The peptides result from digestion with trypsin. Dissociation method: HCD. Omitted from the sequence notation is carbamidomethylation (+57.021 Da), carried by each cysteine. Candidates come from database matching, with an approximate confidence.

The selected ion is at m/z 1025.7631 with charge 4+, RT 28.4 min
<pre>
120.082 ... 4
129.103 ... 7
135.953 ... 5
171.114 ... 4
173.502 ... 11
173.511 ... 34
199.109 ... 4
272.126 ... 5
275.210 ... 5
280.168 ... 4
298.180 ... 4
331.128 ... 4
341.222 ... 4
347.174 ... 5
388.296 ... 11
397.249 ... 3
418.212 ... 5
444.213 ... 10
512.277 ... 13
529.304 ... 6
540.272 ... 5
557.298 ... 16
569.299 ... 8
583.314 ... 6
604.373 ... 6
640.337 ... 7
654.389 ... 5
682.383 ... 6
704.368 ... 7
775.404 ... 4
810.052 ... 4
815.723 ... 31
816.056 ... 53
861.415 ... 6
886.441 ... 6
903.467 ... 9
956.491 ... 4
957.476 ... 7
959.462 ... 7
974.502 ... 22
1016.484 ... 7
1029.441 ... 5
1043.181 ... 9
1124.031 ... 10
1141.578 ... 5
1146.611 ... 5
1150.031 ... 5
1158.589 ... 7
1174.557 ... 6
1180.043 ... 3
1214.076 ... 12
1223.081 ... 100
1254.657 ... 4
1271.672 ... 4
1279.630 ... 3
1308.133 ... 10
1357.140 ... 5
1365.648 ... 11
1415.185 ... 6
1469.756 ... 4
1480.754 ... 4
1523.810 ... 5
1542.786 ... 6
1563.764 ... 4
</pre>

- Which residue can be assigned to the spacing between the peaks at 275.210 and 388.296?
  The spacing of 113.086 matches leucine or isoleucine (L/I), whose residue mass is 113.084.

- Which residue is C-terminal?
  Residue: lysine (K).

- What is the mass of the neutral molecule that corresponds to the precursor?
  It is 4099.023 Da, since (m/z − 1.00728) × 4 gives that value.

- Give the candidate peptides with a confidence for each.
  LSENIFAQAPSIVDGLPTSQNGFEDHWNAEEVTDLKK - high

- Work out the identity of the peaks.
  [(1223.081, "y21²⁺"), (816.056, "y21³⁺ isotope"), (815.723, "y21³⁺"), (974.502, "b9"), (557.298, "b5"), (512.277, "internal PSIVD"), (1214.076, "y21-H2O²⁺"), (388.296, "y3"), (1365.648, "y24²⁺"), (1124.031, "y19²⁺"), (444.213, "b4"), (1308.133, "y23²⁺"), (903.467, "b8"), (569.299, "internal PSIVDG"), (704.368, "b6"), (129.103, "y1-H2O"), (957.476, "b9-NH3"), (1016.484, "y17²⁺"), (1158.589, "b11"), (959.462, "y16²⁺"), (1174.557, "y20²⁺"), (1415.185, "y25²⁺"), (886.441, "b8-NH3"), (604.373, "y5"), (529.304, "a5"), (1542.786, "b15"), (540.272, "b5-NH3"), (275.210, "y2"), (272.126, "internal VDG"), (1146.611, "y10"), (418.212, "internal FAQA"), (347.174, "internal FAQ"), (1357.140, "y24-NH3²⁺"), (775.404, "b7"), (1469.756, "y12"), (1271.672, "b12"), (331.128, "internal SEN"), (956.491, "b9-H2O"), (280.168, "internal PSI-H2O"), (120.082, "Imm-F"), (171.114, "internal GL"), (1563.764, "y28²⁺"), (1254.657, "b12-NH3"), (298.180, "internal PSI"), (199.109, "internal PT"), (397.249, "internal PSIV"), (1279.630, "y22²⁺")]

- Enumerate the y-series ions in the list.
  y2, y3, y5, y10, y12, y16, y17, y19, y20, y21, y22, y23, y24, y25 and y28.

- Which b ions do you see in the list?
  b4, b5, b6, b7, b8, b9, b11, b12 and b15.